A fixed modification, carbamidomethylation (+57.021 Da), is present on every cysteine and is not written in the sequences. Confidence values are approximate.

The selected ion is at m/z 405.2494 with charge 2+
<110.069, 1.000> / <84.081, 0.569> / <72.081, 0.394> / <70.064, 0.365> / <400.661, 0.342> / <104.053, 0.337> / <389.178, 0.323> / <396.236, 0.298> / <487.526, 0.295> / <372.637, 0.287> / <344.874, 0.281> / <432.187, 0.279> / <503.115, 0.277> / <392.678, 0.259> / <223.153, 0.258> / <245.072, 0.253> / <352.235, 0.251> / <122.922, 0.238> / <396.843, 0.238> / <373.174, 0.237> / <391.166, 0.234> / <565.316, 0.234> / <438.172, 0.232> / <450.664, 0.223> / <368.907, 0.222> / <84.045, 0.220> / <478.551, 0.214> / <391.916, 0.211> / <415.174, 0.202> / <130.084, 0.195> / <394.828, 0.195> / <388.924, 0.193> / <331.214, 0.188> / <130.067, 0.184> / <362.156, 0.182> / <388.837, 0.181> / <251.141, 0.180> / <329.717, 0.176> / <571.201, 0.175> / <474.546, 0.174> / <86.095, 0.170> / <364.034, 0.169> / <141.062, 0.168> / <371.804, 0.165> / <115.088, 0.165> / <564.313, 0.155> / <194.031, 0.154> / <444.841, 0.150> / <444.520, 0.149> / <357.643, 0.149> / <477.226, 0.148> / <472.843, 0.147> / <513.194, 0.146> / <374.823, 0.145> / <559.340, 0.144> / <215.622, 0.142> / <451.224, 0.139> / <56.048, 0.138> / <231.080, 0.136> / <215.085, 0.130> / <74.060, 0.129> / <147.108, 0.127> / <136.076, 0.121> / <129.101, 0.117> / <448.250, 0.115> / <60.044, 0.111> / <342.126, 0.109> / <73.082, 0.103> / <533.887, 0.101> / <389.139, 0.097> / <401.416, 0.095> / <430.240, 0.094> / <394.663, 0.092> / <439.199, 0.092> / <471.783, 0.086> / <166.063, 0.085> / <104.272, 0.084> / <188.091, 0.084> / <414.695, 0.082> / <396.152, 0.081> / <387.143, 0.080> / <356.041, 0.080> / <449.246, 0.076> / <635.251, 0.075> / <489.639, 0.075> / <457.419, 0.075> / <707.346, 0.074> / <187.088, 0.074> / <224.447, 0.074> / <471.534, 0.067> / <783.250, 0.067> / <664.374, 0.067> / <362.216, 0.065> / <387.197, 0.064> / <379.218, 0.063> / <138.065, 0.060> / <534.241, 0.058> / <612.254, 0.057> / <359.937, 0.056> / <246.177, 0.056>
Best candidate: HIEAIVK, leaning, 80%; or something unlisted, doubtful, 20%
Measured neutral mass: 808.484 Da
Explained peaks:
- imm V, 72.081
- imm E-H2O, 84.045
- imm K-NH3, 84.081
- imm L/I, 86.095
- imm H, 110.069
- y1-H2O, 129.101
- y1-NH3, 130.084
- a2, 223.153
- y2, 246.177
- precursor-H2O^2+, 396.236
- b4, 451.224
- y5, 559.340
- b5, 564.313

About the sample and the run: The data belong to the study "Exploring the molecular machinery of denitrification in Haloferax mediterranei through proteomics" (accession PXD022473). The sample material stems from Haloferax mediterranei ATCC 33500. The sample: strain: R-4 (ATCC 33500); material: membrane fraction (detergent micelles); genotype: wild type; treatment: anaerobic with 50 mM nitrate (denitrifying); time: 6 days anaerobic incubation; medium: 20% salt water with 0.5% yeast extract; extract: Triton X-100 solubilised membrane proteins; method: reversed-phase peptide LC, positive ESI QTOF, Auto MS/MS. Digestion enzyme: trypsin. Fragmentation: CID.